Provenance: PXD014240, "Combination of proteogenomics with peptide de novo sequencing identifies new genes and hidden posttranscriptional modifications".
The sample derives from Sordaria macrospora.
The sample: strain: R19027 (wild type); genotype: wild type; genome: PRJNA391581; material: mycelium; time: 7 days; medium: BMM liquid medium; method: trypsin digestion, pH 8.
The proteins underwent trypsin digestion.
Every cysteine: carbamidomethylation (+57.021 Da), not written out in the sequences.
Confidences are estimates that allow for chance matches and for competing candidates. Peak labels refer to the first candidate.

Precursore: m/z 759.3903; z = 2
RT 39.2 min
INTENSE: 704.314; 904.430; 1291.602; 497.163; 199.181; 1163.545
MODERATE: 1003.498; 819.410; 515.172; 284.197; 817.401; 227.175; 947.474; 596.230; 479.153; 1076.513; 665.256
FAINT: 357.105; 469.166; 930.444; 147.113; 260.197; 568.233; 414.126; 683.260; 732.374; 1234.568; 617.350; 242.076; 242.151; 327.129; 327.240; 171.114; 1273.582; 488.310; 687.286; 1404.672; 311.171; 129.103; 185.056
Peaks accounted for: {"147.11": "y1 +K", "260.20": "y2 +L", "488.31": "y4 +EV", "617.35": "y5 +E", "732.37": "y6 +D", "819.41": "y7 +S", "947.47": "y8 +Q", "1076.51": "y9 +E", "1163.55": "y10 +S", "1234.57": "y11 +A", "1291.60": "y12 +G", "1404.67": "y13 +L", "227.18": "b2 +IL", "284.20": "b3 +G", "129.10": "y1-18", "930.44": "y8-17", "1273.58": "y12-18", "199.18": "a2", "171.11": "int LG", "242.15": "int LGA"}
Interpretation: ILGASEQSDEEVLK
Reliability: almost certain, 99%
Next best: none close
Mods: none | Molecular formula: C64H108N16O26 | Theoretical neutral mass: 1516.7621 Da | Error: +2.6 ppm | Intensity explained: 42% | Cleavages seen: 12 of 13 | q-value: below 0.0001 | From protein: ubiquitinyl hydrolase 1 (SMACR_08750, A0A8S9A009) | Position in protein: 345-358 | Species: Sordaria macrospora | Measured neutral mass: 1516.766 Da | Order taken from the database: E11-V12